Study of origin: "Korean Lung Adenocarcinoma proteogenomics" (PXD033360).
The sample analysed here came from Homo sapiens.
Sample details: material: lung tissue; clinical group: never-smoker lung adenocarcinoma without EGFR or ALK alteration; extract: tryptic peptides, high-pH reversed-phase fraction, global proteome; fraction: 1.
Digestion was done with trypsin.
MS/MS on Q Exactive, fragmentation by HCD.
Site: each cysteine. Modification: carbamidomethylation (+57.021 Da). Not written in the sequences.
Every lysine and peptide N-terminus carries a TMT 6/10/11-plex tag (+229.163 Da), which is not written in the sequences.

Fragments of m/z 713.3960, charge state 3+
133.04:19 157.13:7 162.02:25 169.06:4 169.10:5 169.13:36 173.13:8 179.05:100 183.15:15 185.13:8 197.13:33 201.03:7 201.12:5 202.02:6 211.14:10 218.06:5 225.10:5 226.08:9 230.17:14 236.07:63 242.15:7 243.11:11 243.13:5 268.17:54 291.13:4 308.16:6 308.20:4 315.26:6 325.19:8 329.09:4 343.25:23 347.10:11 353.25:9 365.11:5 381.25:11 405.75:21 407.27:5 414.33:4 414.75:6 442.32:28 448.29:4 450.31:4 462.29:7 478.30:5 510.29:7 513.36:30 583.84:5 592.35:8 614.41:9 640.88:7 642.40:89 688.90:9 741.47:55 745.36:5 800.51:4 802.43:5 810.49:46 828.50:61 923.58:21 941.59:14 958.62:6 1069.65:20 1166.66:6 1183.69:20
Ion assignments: 179.05 is y1 +C; 236.07 is y2 +G; 365.11 is y3 +E; 745.36 is y7; 343.25 is b1 +L; 442.32 is b2 +V; 513.36 is b3 +A; 642.40 is b4 +E; 741.47 is b5 +V; 828.50 is b6 +S; 941.59 is b7 +L; 1069.65 is b8 +Q; 1183.69 is b9 +N; 218.06 is y2-18; 347.10 is y3-18; 810.49 is b6-18; 923.58 is b7-18; 1166.66 is b9-17; 315.26 is a1; 414.33 is a2; 614.41 is a4; 800.51 is a6; 157.13 is AL-28 internal; 169.13 is PV-28 internal; 173.13 is SL-28 internal; 183.15 is PL-28 internal; 185.13 is AL internal; 197.13 is PV internal; 201.12 is SL internal; 211.14 is PL internal; 242.15 is LQ internal; 243.11 is QN internal; 243.13 is LE internal; 268.17 is PVA internal; 308.20 is PLP internal; 325.19 is NPL internal; 381.25 is LPVA internal; 407.27 is PLPV internal; 478.30 is PLPVA internal; 510.29 is PVALE internal; 133.04 is immonium C(cam); 230.17 is tag ion
Peptide call: LVAEVSLQNPLPVALEGC (near certain)
Modifications: only the fixed ones
Elemental formula: C92[13C]4H161N22[15N]O29S
Calculated mass: 2137.1656 Da
Precursor mass error: +0.3 ppm
Explained intensity: 84%
Bonds covered: 13 of 17
Protein match: Protein-glutamine gamma-glutamyltransferase 2 (TGM2, P21980)
Termini: one end was not made by the enzyme